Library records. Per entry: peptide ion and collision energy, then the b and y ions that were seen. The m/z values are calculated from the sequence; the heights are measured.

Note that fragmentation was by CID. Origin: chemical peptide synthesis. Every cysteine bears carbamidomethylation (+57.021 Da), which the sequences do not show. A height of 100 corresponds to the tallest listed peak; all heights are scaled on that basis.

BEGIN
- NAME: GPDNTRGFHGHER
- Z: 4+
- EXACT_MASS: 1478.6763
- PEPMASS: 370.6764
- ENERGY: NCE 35
152.58   1 <y2 2+>
155.08   3 <b2>
166.75   1 <y4 3+>
175.12   1 <y1>
221.11   1 <y3 2+>
249.62   3 <y4 2+>
270.11   1 <b3>
280.47   1 <y7 3+>
304.16   1 <y2>
321.15   1 <b6 2+>
328.15   1 <b9 3+>
332.50   1 <y8 3+>
347.16   1 <b10 3+>
349.66   1 <b7 2+>
366.18   1 <y9 3+>
384.15   1 <b4>
391.69   1 <y6 2+>
392.85   1 <b11 3+>
404.20   10 <y10 3+>
420.20   1 <y7 2+>
435.86   1 <b12 3+>
441.22   1 <y3>
442.54   100 <y11 3+>
474.89   9 <y12 3+>
485.20   1 <b5>
491.73   1 <b9 2+>
498.24   1 <y4>
498.25   1 <y8 2+>
520.24   1 <b10 2+>
548.77   1 <y9 2+>
588.77   1 <b11 2+>
605.79   1 <y10 2+>
635.30   1 <y5>
845.39   1 <b8>
END

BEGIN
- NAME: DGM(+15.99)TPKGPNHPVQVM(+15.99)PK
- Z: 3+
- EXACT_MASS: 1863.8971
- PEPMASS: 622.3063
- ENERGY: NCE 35
196.10   1 <y3 2+>
244.17   10 <y2>
320.09   7 <b3>
359.20   2 <y6 2+>
391.20   4 <y3>
400.68   3 <b8 2+>
407.73   99 <y7 2+>
421.14   6 <b4>
457.71   1 <b9 2+>
476.26   10 <y8 2+>
490.27   10 <y4>
518.19   9 <b5>
526.23   37 <b10 2+>
574.76   9 <b11 2+>
610.32   64 <y11 2+>
618.33   1 <y5>
646.29   1 <b6>
674.36   7 <y12 2+>
688.32   8 <b13 2+>
703.31   3 <b7>
717.40   18 <y6>
722.89   80 <y13 2+>
800.36   3 <b8>
811.38   24 <b15 2+>
814.45   100 <y7>
846.93   2 <y15 2+>
859.90   5 <b16 2+>
875.44   1 <y16 2+>
914.40   26 <b9>
951.51   1 <y8>
1051.46   30 <b10>
1162.60   1 <y10>
1219.63   1 <y11>
1247.58   1 <b12>
END

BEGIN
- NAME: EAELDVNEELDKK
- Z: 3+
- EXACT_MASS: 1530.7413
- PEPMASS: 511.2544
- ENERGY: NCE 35
147.11   1 <y1>
201.09   1 <b2>
252.16   1 <y4 2+>
275.21   2 <y2>
316.68   1 <y5 2+>
330.13   1 <b3>
381.21   1 <y6 2+>
390.23   1 <y3>
438.23   17 <y7 2+>
443.21   1 <b4>
487.76   27 <y8 2+>
503.32   1 <y4>
545.27   100 <y9 2+>
558.24   1 <b5>
601.82   57 <y10 2+>
632.36   1 <y5>
657.31   7 <b6>
666.34   22 <y11 2+>
693.33   1 <b12 2+>
701.86   2 <y12 2+>
761.40   1 <y6>
771.35   1 <b7>
875.45   1 <y7>
900.39   1 <b8>
974.52   1 <y8>
1029.44   1 <b9>
1089.54   1 <y9>
1257.55   1 <b11>
END

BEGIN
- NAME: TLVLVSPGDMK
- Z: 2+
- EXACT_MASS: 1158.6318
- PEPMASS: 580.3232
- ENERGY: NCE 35
215.14   27 <b2>
274.13   1 <y5 2+>
278.15   3 <y2>
314.21   35 <b3>
317.65   1 <y6 2+>
367.18   1 <y7 2+>
393.18   2 <y3>
423.72   1 <y8 2+>
427.29   32 <b4>
450.20   2 <y4>
473.26   25 <y9 2+>
526.36   63 <b5>
529.80   1 <y10 2+>
547.25   28 <y5>
613.39   16 <b6>
634.29   100 <y6>
710.44   1 <b7>
733.35   63 <y7>
767.47   2 <b8>
846.44   63 <y8>
882.49   7 <b9>
945.51   70 <y9>
1013.53   4 <b10>
END

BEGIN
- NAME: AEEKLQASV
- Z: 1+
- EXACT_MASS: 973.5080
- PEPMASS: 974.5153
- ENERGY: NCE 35
276.16   1 <y3>
330.13   4 <b3>
404.21   1 <y4>
458.22   11 <b4>
517.30   4 <y5>
571.31   38 <b5>
645.39   11 <y6>
699.37   47 <b6>
770.40   100 <b7>
774.44   31 <y7>
857.44   61 <b8>
903.48   1 <y8>
END

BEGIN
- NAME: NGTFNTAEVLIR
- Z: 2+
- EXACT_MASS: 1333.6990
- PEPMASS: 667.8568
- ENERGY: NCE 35
273.12   16 <b3>
288.20   17 <y2>
401.25   43 <y7 2+>
401.29   43 <y3>
420.19   6 <b4>
458.27   3 <y8 2+>
500.36   32 <y4>
531.80   7 <y9 2+>
534.23   13 <b5>
582.32   17 <y10 2+>
610.84   7 <y11 2+>
629.40   41 <y5>
635.28   19 <b6>
700.44   58 <y6>
706.32   5 <b7>
801.48   48 <y7>
835.36   9 <b8>
915.53   77 <y8>
934.43   12 <b9>
1047.51   12 <b10>
1062.59   100 <y9>
1160.59   20 <b11>
1163.64   7 <y10>
1220.66   1 <y11>
END

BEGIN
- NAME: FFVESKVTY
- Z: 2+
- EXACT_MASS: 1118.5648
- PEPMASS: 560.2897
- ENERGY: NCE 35
182.08   15 <y1>
283.13   15 <y2>
295.14   54 <b2>
299.17   1 <y5 2+>
369.69   1 <b6 2+>
382.20   1 <y3>
394.21   15 <b3>
413.22   8 <y7 2+>
419.23   1 <b7 2+>
469.75   5 <b8 2+>
486.76   2 <y8 2+>
510.29   6 <y4>
523.26   11 <b4>
597.32   20 <y5>
610.29   3 <b5>
726.37   42 <y6>
738.38   4 <b6>
825.44   100 <y7>
837.45   23 <b7>
938.50   38 <b8>
972.50   2 <y8>
END